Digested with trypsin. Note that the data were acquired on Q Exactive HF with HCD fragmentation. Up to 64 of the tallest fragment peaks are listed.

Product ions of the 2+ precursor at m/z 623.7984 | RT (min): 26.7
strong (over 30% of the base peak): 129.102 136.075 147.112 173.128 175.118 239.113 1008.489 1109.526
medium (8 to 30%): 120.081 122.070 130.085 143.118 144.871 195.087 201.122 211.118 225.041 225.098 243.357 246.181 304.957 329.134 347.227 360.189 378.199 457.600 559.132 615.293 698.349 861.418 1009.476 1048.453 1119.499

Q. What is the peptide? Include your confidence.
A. HTFYGIESHR [secure, 99%]

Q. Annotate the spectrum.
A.
- 175.12: y1
- 698.35: y6
- 861.42: y7
- 1008.49: y8
- 1109.53: y9
- 239.11: b2
- 211.12: a2
- 615.29: parent-NH3^2+
- 120.08: immonium F
- 136.08: immonium Y

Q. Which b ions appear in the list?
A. b2.